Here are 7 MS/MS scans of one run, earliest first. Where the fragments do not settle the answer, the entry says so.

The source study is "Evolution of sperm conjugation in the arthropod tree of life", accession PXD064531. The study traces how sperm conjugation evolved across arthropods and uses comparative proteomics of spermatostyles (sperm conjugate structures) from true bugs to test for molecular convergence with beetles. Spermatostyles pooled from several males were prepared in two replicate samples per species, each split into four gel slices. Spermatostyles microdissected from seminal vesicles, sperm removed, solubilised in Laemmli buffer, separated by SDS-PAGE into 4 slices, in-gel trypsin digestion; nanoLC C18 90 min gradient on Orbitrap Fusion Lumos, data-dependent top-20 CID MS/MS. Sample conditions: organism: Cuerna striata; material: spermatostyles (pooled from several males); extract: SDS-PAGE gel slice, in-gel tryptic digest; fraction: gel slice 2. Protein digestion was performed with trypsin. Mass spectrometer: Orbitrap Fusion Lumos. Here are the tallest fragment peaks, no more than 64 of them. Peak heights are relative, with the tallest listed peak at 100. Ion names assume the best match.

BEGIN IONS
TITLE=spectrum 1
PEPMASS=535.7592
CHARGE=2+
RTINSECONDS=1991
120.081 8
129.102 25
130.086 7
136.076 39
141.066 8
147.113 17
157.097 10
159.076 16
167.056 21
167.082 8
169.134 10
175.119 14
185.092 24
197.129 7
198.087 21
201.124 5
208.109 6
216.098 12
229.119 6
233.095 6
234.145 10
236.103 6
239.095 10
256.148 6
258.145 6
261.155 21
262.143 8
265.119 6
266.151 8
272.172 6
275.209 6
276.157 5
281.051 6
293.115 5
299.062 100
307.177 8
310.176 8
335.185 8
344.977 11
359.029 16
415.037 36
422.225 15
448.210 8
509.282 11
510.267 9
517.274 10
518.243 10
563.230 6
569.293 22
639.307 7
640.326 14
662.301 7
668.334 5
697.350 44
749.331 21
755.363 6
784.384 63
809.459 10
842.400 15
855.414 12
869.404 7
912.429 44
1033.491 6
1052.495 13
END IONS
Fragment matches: 129.102 -> y1-H2O, 147.113 -> y1, 842.400 -> y8, 510.267 -> y4, 130.086 -> y1-NH3, 755.363 -> y7, 229.119 -> b2, 258.145 -> y2-H2O, 668.334 -> y6, 201.124 -> a2, 276.157 -> y2
Candidate: LDSSASPHEK (prob. 0.90)
Mods: none | Elemental formula: C44H71N13O18 | Bonds covered: 6 of 9 | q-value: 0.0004

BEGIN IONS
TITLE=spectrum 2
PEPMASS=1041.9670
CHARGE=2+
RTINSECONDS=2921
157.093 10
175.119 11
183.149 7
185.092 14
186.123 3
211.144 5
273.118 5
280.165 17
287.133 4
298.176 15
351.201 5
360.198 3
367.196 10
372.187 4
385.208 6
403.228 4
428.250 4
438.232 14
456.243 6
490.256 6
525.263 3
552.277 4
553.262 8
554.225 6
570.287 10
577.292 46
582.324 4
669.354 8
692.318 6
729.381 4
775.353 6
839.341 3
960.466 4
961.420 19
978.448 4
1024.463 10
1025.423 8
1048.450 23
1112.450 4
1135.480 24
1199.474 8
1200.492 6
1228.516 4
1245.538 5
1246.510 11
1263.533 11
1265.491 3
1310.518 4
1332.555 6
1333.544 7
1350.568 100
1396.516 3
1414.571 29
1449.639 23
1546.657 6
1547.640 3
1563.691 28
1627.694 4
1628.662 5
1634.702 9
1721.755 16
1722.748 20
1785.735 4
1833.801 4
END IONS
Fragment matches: no ion series assigned
Candidate: not identified

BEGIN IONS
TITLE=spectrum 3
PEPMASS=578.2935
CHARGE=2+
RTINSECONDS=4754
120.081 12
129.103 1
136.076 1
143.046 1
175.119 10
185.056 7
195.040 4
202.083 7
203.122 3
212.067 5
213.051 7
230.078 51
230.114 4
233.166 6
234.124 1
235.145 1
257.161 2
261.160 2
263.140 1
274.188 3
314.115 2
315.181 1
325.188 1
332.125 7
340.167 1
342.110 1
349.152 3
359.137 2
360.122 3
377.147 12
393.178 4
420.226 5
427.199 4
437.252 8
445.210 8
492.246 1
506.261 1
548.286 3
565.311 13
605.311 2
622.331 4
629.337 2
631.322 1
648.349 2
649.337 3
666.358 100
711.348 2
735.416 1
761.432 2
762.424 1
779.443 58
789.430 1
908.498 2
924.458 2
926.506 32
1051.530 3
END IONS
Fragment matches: no ion series assigned
Candidate: unidentified

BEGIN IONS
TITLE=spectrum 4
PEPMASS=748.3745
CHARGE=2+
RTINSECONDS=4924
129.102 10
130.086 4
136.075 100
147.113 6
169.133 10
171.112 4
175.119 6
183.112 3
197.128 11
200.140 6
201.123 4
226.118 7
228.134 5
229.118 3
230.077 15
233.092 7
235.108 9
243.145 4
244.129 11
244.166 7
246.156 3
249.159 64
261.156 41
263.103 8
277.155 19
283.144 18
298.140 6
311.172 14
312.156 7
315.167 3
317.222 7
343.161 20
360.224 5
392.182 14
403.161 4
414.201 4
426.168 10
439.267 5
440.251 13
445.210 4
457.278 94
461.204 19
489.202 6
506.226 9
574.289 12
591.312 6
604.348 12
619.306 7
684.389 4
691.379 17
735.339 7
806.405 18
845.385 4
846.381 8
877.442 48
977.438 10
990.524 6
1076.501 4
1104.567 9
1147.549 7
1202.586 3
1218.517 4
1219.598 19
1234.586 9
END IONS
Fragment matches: 136.075 -> immonium Y, 457.278 -> y4, 249.159 -> a2, 877.442 -> y8, 261.156 -> y2, 343.161 -> int LDN, 277.155 -> b2, 1219.598 -> y11, 806.405 -> y7, 691.379 -> y6, 230.077 -> int DN, 392.182 -> b3, 311.172 -> int PVN, 440.251 -> y4-NH3, 604.348 -> y5, 244.129 -> y2-NH3, 197.128 -> int PV, 129.102 -> y1-H2O, 169.133 -> int PV-CO, 1104.567 -> y10, 235.108 -> int SF, 506.226 -> b4, 619.306 -> b5, 990.524 -> y9, 147.113 -> y1, 489.202 -> b4-NH3, 591.312 -> a5, 200.140 -> int NI-CO, 439.267 -> y4-H2O, 360.224 -> y3, 228.134 -> int NI, 130.086 -> y1-NH3, 201.123 -> int LD-CO, 243.145 -> y2-H2O, 414.201 -> int DNIA, 229.118 -> int LD
Candidate: YLDNIADSFPVNK (prob. 0.99)
Mods: none | Elemental formula: C68H102N16O22 | Bonds covered: 11 of 12 | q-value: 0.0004 | Protein: T-complex protein 1 subunit epsilon (g.34502, A0A1B6GHV6)

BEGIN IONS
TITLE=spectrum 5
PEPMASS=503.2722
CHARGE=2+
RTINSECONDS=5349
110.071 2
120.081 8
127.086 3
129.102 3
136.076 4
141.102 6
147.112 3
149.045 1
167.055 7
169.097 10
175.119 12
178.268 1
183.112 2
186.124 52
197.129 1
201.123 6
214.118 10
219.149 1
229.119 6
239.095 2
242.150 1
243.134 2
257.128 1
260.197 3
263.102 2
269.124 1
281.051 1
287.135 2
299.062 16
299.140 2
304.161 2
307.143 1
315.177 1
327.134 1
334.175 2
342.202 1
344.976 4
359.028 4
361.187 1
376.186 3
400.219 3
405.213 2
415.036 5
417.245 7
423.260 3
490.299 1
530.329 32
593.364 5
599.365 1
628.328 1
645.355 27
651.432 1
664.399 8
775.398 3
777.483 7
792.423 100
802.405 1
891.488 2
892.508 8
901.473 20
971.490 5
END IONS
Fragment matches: no ion series assigned
Candidate: none found

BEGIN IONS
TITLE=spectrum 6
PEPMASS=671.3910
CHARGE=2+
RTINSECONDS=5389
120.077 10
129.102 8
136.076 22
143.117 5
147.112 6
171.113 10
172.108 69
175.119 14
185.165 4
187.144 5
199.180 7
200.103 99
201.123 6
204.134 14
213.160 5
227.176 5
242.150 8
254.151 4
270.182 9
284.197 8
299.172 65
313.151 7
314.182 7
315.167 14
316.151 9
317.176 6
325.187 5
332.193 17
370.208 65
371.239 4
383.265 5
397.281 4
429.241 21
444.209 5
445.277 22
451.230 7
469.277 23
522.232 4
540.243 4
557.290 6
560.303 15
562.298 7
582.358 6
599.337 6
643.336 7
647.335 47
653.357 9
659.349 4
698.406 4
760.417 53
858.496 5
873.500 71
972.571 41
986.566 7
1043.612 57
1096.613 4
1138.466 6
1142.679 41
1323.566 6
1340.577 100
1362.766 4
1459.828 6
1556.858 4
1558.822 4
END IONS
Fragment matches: 200.103 -> b2, 873.500 -> y8, 172.108 -> a2, 370.208 -> b4, 299.172 -> b3, 1043.612 -> y10, 760.417 -> y7, 647.335 -> y6, 1142.679 -> y11, 972.571 -> y9, 469.277 -> b5, 445.277 -> y4, 332.193 -> y3, 560.303 -> y5, 204.134 -> y2, 315.167 -> y3-NH3, 171.113 -> int AV, 316.151 -> int ISD, 270.182 -> int VAV, 242.150 -> int LQ, 284.197 -> int AVL, 129.102 -> y1-H2O, 314.182 -> y3-H2O, 199.180 -> int LI-CO, 147.112 -> y1, 582.358 -> b6, 201.123 -> int IS, 444.209 -> int SDLQ, 143.117 -> int AV-CO, 383.265 -> int VAVL, 213.160 -> int VL, 227.176 -> int LI, 397.281 -> int AVLI, 185.165 -> int VL-CO
Candidate: (+57.02)-AAVAVLISDLQGK (prob. 0.70)

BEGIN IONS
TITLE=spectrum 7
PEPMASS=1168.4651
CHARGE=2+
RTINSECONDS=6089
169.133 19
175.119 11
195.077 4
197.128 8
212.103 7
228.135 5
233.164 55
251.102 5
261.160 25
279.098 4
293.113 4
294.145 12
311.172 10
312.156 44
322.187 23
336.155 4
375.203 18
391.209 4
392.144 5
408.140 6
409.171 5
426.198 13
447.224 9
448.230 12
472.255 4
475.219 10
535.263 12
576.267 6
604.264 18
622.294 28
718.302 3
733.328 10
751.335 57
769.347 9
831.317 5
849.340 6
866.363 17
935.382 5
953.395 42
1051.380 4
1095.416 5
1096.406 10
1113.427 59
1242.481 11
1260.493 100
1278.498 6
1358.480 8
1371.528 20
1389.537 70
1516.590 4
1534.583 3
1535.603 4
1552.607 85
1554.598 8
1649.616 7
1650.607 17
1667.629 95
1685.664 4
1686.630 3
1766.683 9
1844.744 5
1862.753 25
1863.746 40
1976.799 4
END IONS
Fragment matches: 1260.493 -> y11-H3PO4, 1667.629 -> y14-H3PO4, 1552.607 -> y13-H3PO4, 1389.537 -> y12-H3PO4, 1113.427 -> y10-H3PO4, 751.335 -> y7-H3PO4, 233.164 -> a2, 312.156 -> int PVD, 953.395 -> y9-H3PO4, 1863.746 -> y16-H3PO4, 622.294 -> y6-H3PO4, 261.160 -> b2, 322.187 -> y2, 169.133 -> int PV-CO, 375.203 -> b3, 604.264 -> int PVDYE, 866.363 -> y8-H3PO4, 426.198 -> int NPVD, 448.230 -> y4-H3PO4, 535.263 -> y5-H3PO4, 175.119 -> y1, 311.172 -> int NPV, 475.219 -> int PVDY, 1766.683 -> y15-H3PO4, 1358.480 -> y11, 197.128 -> int PV, 212.103 -> int NP, 408.140 -> int DYE, 228.135 -> int IN, 251.102 -> int DY-CO, 293.113 -> int YE, 472.255 -> b4, 1685.664 -> b14-H2O, 391.209 -> y3-H3PO4, 1051.380 -> y9, 279.098 -> int DY
Candidate: FINPVDYEFC(+57.02)SDESSGS(+79.97)FR (prob. 0.95)
Mods: carbamidomethylation on C10 and phosphorylation on S17 | Elemental formula: C99H139N24O38PS | Bonds covered: 7 of 18 | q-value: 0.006